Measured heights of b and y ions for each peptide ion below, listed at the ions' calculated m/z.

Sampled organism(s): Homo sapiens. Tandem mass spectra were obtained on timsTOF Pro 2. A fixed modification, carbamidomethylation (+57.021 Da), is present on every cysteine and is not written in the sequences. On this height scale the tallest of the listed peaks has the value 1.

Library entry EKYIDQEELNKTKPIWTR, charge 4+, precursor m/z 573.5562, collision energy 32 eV
• mz:258.145 ab:0.50 b2
• mz:336.695 ab:0.47 y5^2
• mz:421.208 ab:0.26 b3
• mz:451.266 ab:0.52 y7^2
• mz:462.246 ab:0.40 y3
• mz:534.292 ab:0.20 b4
• mz:572.335 ab:0.82 y9^2
• mz:574.777 ab:1.00 b9^2
• mz:575.330 ab:0.28 y4
• mz:628.877 ab:0.69 y10^2
• mz:649.319 ab:0.34 b5
• mz:672.383 ab:0.40 y5
• mz:693.399 ab:0.55 y11^2
• mz:746.370 ab:0.38 b12^2
• mz:757.920 ab:0.29 y12^2
• mz:777.378 ab:0.28 b6
• mz:800.478 ab:0.23 y6
• mz:879.463 ab:0.60 y14^2
• mz:901.525 ab:0.22 y7
• mz:936.005 ab:0.36 y15^2
• mz:1029.620 ab:0.12 y8
• mz:1143.663 ab:0.37 y9

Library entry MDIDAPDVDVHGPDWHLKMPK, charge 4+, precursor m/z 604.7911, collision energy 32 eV
• mz:244.166 ab:0.96 y2
• mz:247.075 ab:0.84 b2
• mz:375.206 ab:0.42 y3
• mz:470.265 ab:0.76 y7^2
• mz:475.186 ab:0.51 b4
• mz:546.223 ab:0.52 b5
• mz:604.816 ab:1.00 y10^2
• mz:616.385 ab:0.60 y5
• mz:673.345 ab:0.97 y11^2
• mz:722.880 ab:0.76 y12^2
• mz:829.927 ab:0.45 y14^2
• mz:832.357 ab:0.50 b15^2
• mz:887.441 ab:0.76 y15^2
• mz:935.967 ab:0.61 y16^2
• mz:971.486 ab:0.85 y17^2
• mz:1028.999 ab:0.74 y18^2
• mz:1208.625 ab:0.20 y10

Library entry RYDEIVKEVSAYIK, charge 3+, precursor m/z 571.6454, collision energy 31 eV
• mz:423.260 ab:0.35 y3
• mz:435.199 ab:0.58 b3
• mz:469.271 ab:0.50 y8^2
• mz:494.297 ab:0.10 y4
• mz:517.269 ab:0.50 b8^2
• mz:518.805 ab:0.75 y9^2
• mz:564.241 ab:0.53 b4
• mz:566.803 ab:0.44 b9^2
• mz:581.329 ab:0.40 y5
• mz:610.320 ab:0.55 b10^2
• mz:645.838 ab:0.57 b11^2
• mz:677.325 ab:0.50 b5
• mz:680.398 ab:0.24 y6
• mz:727.370 ab:0.42 b12^2
• mz:776.394 ab:1.00 b6
• mz:778.914 ab:0.41 y13^2
• mz:809.440 ab:0.39 y7
• mz:904.489 ab:0.25 b7
• mz:937.535 ab:0.34 y8

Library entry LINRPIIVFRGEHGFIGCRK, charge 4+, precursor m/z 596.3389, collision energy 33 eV
• mz:317.179 ab:0.69 y5^2
• mz:419.224 ab:1.00 y7^2
• mz:487.753 ab:0.50 y8^2
• mz:520.266 ab:0.99 y4
• mz:580.785 ab:0.44 y10^2
• mz:594.372 ab:0.29 b5
• mz:633.350 ab:0.55 y5
• mz:704.925 ab:0.77 b12^2
• mz:707.456 ab:0.35 b6
• mz:732.370 ab:0.39 y12^2
• mz:773.454 ab:0.37 b13^2
• mz:780.419 ab:0.38 y6
• mz:781.904 ab:0.35 y13^2
• mz:801.965 ab:0.31 b14^2
• mz:820.540 ab:0.42 b7
• mz:837.440 ab:0.33 y7
• mz:838.446 ab:0.56 y14^2
• mz:875.499 ab:0.26 b15^2
• mz:943.515 ab:0.44 y16^2
• mz:1040.567 ab:0.47 b18^2

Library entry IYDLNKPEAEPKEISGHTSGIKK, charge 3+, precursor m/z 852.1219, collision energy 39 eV
• mz:532.345 ab:0.56 y5
• mz:770.452 ab:0.28 y7
• mz:904.481 ab:0.71 y17^2
• mz:1082.092 ab:0.30 y20^2
• mz:1139.605 ab:1.00 y21^2
• mz:1140.579 ab:0.63 b21^2
• mz:1381.780 ab:0.66 y13

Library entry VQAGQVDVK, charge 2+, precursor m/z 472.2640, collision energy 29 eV
• mz:228.134 ab:1.00 b2
• mz:246.181 ab:0.05 y2
• mz:356.193 ab:0.32 b4
• mz:361.208 ab:0.58 y3
• mz:460.277 ab:0.48 y4
• mz:484.251 ab:0.49 b5
• mz:588.335 ab:0.42 y5
• mz:645.357 ab:0.39 y6
• mz:698.347 ab:0.32 b7
• mz:716.394 ab:0.99 y7
• mz:844.452 ab:0.25 y8

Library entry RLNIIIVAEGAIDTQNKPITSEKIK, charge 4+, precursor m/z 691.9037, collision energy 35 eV
• mz:362.247 ab:0.47 b6^2
• mz:384.235 ab:0.32 b3
• mz:388.292 ab:0.39 y3
• mz:411.782 ab:0.63 b7^2
• mz:447.300 ab:0.44 b8^2
• mz:497.319 ab:0.62 b4
• mz:540.332 ab:0.54 b10^2
• mz:604.366 ab:0.34 y5
• mz:610.404 ab:0.31 b5
• mz:689.906 ab:0.46 b13^2
• mz:693.901 ab:0.81 y12^2
• mz:705.414 ab:0.34 y6
• mz:723.488 ab:0.65 b6
• mz:751.415 ab:0.27 y13^2
• mz:807.957 ab:0.51 y14^2
• mz:822.556 ab:0.43 b7
• mz:843.475 ab:0.70 y15^2
• mz:871.986 ab:1.00 y16^2
• mz:893.593 ab:0.85 b8
• mz:915.551 ab:0.20 y8
• mz:925.528 ab:0.21 b17^2
• mz:936.507 ab:0.70 y17^2
• mz:972.026 ab:0.39 y18^2
• mz:1021.560 ab:0.75 y19^2
• mz:1022.636 ab:0.30 b9
• mz:1078.102 ab:0.37 y20^2
• mz:1079.657 ab:0.18 b10
• mz:1150.694 ab:0.34 b11
• mz:1157.689 ab:0.19 y10
• mz:1386.795 ab:0.16 y12

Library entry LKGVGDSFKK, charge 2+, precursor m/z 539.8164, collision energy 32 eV
• mz:275.208 ab:0.54 y2
• mz:509.308 ab:0.54 y4
• mz:681.357 ab:0.15 y6
• mz:780.425 ab:0.86 y7
• mz:804.425 ab:0.08 b8
• mz:837.446 ab:1.00 y8
• mz:965.541 ab:0.71 y9

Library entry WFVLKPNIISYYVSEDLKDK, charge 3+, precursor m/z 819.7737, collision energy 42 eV
• mz:334.155 ab:0.48 b2
• mz:374.198 ab:0.50 y6^2
• mz:390.235 ab:0.41 y3
• mz:433.223 ab:0.27 b3
• mz:443.253 ab:0.43 b7^2
• mz:467.248 ab:0.50 y8^2
• mz:499.795 ab:0.56 b8^2
• mz:503.319 ab:1.00 y4
• mz:546.307 ab:0.26 b4
• mz:556.337 ab:0.35 b9^2
• mz:599.853 ab:0.33 b10^2
• mz:618.346 ab:0.24 y5
• mz:630.311 ab:0.35 y10^2
• mz:673.827 ab:0.34 y11^2
• mz:674.402 ab:0.40 b5
• mz:730.369 ab:0.32 y12^2
• mz:747.388 ab:0.16 y6
• mz:762.916 ab:0.38 b12^2
• mz:834.420 ab:0.50 y7
• mz:885.498 ab:0.29 b7
• mz:892.459 ab:0.23 y15^2
• mz:920.488 ab:0.14 b15^2
• mz:933.489 ab:0.37 y8
• mz:956.507 ab:0.31 y16^2
• mz:998.582 ab:0.44 b8
• mz:1013.049 ab:0.33 y17^2
• mz:1062.583 ab:0.32 y18^2
• mz:1096.552 ab:0.28 y9
• mz:1098.591 ab:0.44 b18^2
• mz:1136.117 ab:0.05 y19^2
• mz:1198.698 ab:0.05 b10
• mz:1259.615 ab:0.37 y10
• mz:1346.647 ab:0.27 y11
• mz:1459.731 ab:0.14 y12

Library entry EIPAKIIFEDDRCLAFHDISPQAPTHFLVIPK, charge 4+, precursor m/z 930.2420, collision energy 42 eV
• mz:244.166 ab:0.80 y2
• mz:411.224 ab:0.79 b4
• mz:427.268 ab:0.57 y7^2
• mz:526.319 ab:0.71 y9^2
• mz:652.403 ab:0.59 b6
• mz:674.393 ab:1.00 y12^2
• mz:717.909 ab:0.71 y13^2
• mz:765.487 ab:0.49 b7
• mz:774.451 ab:0.35 y14^2
• mz:853.529 ab:0.33 y7
• mz:886.456 ab:0.80 b15^2
• mz:900.494 ab:0.85 y16^2
• mz:912.555 ab:0.37 b8
• mz:1028.520 ab:0.44 b17^2
• mz:1051.630 ab:0.38 y9
• mz:1086.033 ab:0.54 b18^2
• mz:1142.575 ab:0.39 b19^2
• mz:1156.625 ab:0.37 b10
• mz:1186.091 ab:0.50 b20^2
• mz:1334.165 ab:0.71 b23^2
• mz:1347.778 ab:0.28 y12
• mz:1434.810 ab:0.33 y13
• mz:1662.921 ab:0.38 y15